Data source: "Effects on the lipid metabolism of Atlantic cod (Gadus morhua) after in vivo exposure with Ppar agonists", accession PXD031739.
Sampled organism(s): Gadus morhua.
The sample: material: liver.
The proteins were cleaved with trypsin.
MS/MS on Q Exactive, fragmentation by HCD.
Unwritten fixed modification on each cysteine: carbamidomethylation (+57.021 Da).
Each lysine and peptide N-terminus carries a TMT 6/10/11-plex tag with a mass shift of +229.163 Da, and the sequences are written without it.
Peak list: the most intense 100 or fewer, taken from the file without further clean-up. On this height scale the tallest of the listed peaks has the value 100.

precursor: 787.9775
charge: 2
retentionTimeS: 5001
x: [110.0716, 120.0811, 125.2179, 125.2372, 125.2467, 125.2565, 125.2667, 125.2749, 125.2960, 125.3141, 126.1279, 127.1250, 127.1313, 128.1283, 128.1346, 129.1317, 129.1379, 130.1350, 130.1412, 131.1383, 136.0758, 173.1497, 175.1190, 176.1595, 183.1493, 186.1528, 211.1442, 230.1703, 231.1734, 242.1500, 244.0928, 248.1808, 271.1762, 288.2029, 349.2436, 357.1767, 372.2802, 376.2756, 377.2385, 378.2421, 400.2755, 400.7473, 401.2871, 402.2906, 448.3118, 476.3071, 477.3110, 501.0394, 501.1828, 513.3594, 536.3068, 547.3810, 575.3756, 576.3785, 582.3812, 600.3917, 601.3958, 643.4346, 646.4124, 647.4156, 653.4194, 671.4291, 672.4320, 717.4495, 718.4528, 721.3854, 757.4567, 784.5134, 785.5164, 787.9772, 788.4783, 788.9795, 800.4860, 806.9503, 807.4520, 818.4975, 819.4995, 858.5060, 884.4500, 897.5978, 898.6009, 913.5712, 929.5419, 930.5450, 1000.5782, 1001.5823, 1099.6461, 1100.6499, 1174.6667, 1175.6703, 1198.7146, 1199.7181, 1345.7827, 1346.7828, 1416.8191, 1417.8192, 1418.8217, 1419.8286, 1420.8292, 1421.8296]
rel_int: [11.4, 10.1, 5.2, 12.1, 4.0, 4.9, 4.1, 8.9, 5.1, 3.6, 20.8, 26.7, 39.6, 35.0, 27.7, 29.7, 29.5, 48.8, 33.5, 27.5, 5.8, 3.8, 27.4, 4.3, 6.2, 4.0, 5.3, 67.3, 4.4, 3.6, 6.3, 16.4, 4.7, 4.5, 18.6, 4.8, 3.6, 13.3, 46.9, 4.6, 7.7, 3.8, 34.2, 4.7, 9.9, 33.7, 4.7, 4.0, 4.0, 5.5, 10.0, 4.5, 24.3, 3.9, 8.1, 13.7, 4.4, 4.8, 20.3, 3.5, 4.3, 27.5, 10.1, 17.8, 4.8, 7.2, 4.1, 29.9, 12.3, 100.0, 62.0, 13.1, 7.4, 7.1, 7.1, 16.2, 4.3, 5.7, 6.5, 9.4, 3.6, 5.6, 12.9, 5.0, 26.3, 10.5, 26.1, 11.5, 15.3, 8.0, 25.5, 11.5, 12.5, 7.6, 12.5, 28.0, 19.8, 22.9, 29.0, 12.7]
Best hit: FVVAATLQDIIR (almost certain)
Modifications: only the fixed ones; Error: +0.6 ppm; Explained intensity: 70%; Bond coverage: 9 of 11; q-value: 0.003; Measured neutral mass: 1573.940 Da; Specificity: one end was not made by the enzyme
What each peak is: y1 (175.1190) | y2 (288.2029) | y3 (401.2871) | y6 (757.4567) | y7 (858.5060) | y8 (929.5419) | y9 (1000.5782) | y10 (1099.6461) | y11 (1198.7146) | b1 (377.2385) | b2 (476.3071) | b3 (575.3756) | b4 (646.4124) | b5 (717.4495) | b6 (818.4975) | b9 (1174.6667) | y2-17 (271.1762) | b6-18 (800.4860) | b7-18 (913.5712) | a1 (349.2436) | a2 (448.3118) | a3 (547.3810) | precursor^2 (787.9772) | LQ internal (242.1500) | QD internal (244.0928) | LQD internal (357.1767) | imm F (120.0811) | tag ion (230.1703) | reporter (126.1279) | reporter (127.1250) | reporter (127.1313) | reporter (128.1283) | reporter (128.1346) | reporter (129.1317) | reporter (129.1379) | reporter (130.1350) | reporter (130.1412) | reporter (131.1383) | tag ion isotope (231.1734) | b1 isotope (378.2421) | y3 isotope (402.2906) | b2 isotope (477.3110) | b3 isotope (576.3785) | b4 isotope (647.4156) | b5 isotope (718.4528) | precursor^2 isotope (788.4783) | precursor^2 2nd isotope (788.9795) | b6 isotope (819.4995) | y8 isotope (930.5450) | y9 isotope (1001.5823) | y10 isotope (1100.6499) | b9 isotope (1175.6703) | y11 isotope (1199.7181)